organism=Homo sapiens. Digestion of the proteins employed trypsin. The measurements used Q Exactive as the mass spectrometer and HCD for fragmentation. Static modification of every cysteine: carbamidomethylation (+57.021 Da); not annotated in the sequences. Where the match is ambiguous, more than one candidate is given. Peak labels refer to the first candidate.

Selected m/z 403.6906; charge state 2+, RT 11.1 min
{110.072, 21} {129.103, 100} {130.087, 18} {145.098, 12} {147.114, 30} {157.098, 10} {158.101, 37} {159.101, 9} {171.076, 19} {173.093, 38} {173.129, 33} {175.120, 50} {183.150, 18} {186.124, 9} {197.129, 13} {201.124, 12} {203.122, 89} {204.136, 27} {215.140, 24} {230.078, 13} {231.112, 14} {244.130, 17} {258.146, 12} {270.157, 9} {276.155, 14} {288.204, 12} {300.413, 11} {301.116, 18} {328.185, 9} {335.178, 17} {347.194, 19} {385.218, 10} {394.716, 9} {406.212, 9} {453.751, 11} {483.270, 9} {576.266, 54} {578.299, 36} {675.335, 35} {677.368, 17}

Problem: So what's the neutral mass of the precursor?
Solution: 805.367 Da, found by subtracting 1.00728 from the m/z and multiplying the difference by 2.

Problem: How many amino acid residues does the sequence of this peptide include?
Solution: Its length is 7 residues.

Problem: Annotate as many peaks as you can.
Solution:
y1-18: 129.10
y1-17: 130.09
y1: 147.11
a2: 203.12
y2-18: 258.15
y2: 276.16
int(NDA): 301.12
y3: 347.19
y5: 576.27
y6: 675.34

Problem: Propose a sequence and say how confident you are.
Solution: MVNDAEK
Confidence: almost certain

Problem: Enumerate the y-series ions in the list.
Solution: y1, y2, y3, y5 and y6.

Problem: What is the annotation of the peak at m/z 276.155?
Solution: The peak at m/z 276.155 is assigned to y2, which represents the last 2 residues (EK), charge 1+.

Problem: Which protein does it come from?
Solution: Endoplasmic reticulum chaperone BiP (HSPA5, P11021), residues 541 to 547.

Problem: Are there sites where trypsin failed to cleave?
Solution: It has none.